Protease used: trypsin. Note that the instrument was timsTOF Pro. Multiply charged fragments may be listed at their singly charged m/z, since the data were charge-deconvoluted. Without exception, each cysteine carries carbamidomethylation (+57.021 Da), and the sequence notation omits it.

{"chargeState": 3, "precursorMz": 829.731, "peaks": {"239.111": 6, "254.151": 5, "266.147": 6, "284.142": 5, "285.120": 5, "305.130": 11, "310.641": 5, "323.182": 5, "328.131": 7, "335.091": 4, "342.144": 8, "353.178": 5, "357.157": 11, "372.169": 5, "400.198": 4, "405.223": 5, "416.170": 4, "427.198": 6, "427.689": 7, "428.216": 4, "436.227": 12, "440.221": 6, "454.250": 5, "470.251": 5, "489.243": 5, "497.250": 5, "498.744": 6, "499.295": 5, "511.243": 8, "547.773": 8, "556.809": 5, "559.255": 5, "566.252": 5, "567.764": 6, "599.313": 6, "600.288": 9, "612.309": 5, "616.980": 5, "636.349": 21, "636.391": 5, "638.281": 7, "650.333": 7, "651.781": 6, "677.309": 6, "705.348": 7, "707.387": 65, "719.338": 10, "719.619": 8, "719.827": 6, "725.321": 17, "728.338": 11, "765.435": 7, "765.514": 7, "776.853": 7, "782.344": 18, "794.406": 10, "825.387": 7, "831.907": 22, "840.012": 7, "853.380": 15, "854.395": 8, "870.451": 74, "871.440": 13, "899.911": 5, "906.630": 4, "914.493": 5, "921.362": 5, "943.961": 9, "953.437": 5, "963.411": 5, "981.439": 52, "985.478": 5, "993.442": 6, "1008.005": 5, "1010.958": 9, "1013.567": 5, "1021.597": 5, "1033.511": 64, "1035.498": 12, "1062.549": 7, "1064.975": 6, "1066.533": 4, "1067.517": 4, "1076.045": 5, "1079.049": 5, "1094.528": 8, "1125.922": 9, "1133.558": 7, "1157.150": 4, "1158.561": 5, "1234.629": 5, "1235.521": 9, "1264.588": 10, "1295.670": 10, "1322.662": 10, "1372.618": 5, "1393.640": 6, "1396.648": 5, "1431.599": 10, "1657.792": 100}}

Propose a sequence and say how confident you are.
HTQPSSSGAQLCTVYYASLNFR
Chance of being right: 0.99

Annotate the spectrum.
b2 at 239.111, b6-H2O²⁺ at 310.641, b9²⁺ at 427.198, y3 at 436.227, b11²⁺ at 547.773, y5 at 636.349, b6 at 638.281, y6 at 707.387, b14-NH3²⁺ at 719.338, b7 at 725.321, b8 at 782.344, a9 at 825.387, b9 at 853.380, y7 at 870.451, b10-H2O at 963.411, b10 at 981.439, y8 at 1033.511, a11 at 1066.533, b11 at 1094.528, y11 at 1393.640

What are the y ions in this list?
y3, y5, y6, y7, y8 and y11.

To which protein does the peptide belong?
Fatty acid synthase (Fasn, P19096), residues 1546 to 1567.

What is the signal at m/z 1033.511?
mz=1033.511; ion=y8; description=the last 8 residues (YYASLNFR), charge 1+